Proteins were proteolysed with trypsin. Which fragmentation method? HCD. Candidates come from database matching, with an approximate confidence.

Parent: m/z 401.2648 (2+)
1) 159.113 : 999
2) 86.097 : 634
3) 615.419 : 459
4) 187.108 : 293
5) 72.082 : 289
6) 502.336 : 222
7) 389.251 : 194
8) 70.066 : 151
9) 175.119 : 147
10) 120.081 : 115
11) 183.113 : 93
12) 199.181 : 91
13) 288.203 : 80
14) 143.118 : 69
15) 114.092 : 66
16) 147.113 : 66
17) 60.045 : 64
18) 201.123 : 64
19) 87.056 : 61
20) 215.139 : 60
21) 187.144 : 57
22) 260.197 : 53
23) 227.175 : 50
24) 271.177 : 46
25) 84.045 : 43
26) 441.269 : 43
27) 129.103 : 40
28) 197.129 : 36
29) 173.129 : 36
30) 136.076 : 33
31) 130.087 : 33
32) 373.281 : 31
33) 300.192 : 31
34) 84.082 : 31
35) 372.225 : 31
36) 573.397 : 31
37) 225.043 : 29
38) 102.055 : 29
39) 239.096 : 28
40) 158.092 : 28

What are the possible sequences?
SVLLTIR
Assignment confidence: very strong, 98%

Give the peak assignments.
a2 (159.113), imm. L/I (86.097), y5 (615.419), b2 (187.108), imm. V (72.082), y4 (502.336), y3 (389.251), y1 (175.119), internal-LL-CO (199.181), y2 (288.203), a1 (60.045), internal-LT (215.139), internal-LT-CO (187.144), internal-LL (227.175), y2-NH3 (271.177), internal-LT-H2O (197.129), b3 (300.192), y3-NH3 (372.225), y1-NH3 (158.092)